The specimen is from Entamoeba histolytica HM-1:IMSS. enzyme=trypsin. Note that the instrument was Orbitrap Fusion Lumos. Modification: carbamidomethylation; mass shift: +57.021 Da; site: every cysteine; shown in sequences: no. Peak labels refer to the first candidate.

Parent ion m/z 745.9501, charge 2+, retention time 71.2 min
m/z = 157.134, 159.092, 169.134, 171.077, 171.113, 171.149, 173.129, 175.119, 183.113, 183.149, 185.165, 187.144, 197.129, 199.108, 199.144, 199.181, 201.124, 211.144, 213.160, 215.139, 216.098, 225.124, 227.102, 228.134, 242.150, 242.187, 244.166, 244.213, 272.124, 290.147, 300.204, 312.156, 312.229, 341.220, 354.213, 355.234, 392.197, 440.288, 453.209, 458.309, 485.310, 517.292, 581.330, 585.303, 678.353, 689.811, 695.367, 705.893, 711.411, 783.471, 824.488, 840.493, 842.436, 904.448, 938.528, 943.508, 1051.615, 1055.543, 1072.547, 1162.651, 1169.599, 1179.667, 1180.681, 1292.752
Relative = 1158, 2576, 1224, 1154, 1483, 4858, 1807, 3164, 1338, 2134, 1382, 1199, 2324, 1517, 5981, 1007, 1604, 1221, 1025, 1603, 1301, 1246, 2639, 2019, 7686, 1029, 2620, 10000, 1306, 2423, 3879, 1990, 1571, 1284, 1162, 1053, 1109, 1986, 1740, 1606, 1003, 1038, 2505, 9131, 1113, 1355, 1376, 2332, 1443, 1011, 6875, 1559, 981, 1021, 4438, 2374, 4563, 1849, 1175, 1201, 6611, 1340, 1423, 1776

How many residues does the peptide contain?
Residues: 13.

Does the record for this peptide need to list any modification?
No, there is none to report.

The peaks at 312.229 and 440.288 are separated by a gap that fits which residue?
With a residue mass of 128.059, glutamine (Q) matches the gap of 128.059.

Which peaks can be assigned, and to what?
244.166 y2 +PK, 485.310 y4 +LQ, 824.488 y7 +PIE, 938.528 y8 +N, 1051.615 y9 +I, 1179.667 y10 +Q, 1292.752 y11 +L, 199.144 b2 +VV, 312.229 b3 +L, 440.288 b4 +Q, 354.213 y3-H2O, 1162.651 y10-NH3, 581.330 y10-H2O++, 171.149 a2, 341.220 int VLQ, 355.234 int LQI, 1180.681 y10 iso1

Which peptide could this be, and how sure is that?
VVLQINPIELQPK
Posterior probability: 0.99